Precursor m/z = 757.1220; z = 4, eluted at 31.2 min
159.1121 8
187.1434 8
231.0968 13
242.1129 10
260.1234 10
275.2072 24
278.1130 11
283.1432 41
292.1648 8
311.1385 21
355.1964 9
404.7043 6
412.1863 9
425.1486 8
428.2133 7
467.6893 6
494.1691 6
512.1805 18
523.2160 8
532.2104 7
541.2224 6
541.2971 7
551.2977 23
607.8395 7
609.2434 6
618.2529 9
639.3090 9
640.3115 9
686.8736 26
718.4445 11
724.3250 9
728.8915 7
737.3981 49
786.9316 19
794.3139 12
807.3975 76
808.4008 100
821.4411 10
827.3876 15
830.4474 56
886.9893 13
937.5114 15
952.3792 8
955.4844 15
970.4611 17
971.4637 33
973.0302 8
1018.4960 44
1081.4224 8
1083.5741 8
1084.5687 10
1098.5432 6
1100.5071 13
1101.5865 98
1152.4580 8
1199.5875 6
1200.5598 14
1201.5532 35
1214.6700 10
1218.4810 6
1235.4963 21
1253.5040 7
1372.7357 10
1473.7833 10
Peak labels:
internal TE	231.0968
internal SPG	242.1129
internal TGT	260.1234
y2+	275.2072
b2+	278.1130
b3+	425.1486
b4-H2O+	494.1691
b4+	512.1805
y10++	551.2977
y11++	607.8395
y13++	686.8736
y6+	718.4445
y14++	737.3981
y15++	786.9316
b7+	794.3139
y16-H2O++	821.4411
y16++	830.4474
y17++	886.9893
y18++	937.5114
b9+	952.3792
y19++	973.0302
b10+	1081.4224
y10-H2O+	1083.5741
y10-NH3+	1084.5687
y10+	1101.5865
b11+	1152.4580
y11+	1214.6700
b12-H2O+	1235.4963
b12+	1253.5040
y13+	1372.7357
y14+	1473.7833
Top hit: YNM[Oxidation]SPGQGTEATISVTGTLPNGDKVTDKK, 99%
PTMs: oxidation on M3; Formula: C127H209N35O48S; Monoisotopic mass: 3024.4710 Da; Intensity explained: 48%; Backbone bonds with an ion: 16 of 28; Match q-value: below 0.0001; Protein match: GldM (gldM, A5FIT0); Species: Flavobacterium johnsoniae; Precursor neutral mass: 3024.459 Da
Likely interfering peptide: YFTEYPAGSGQYK (2+), giving b2+ 311.1385, b3+ 412.1863, y6+ 639.3090, y8+ 807.3975, y9+ 970.4611

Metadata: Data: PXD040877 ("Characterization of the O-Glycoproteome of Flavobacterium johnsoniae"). This sample is of Flavobacterium johnsoniae UW101 origin. Sample details: strain: UW101; extract: SDS-PAGE gel bands, trypsin digest. Proteins were subjected to digestion with trypsin. MS/MS acquired on Orbitrap Fusion Lumos.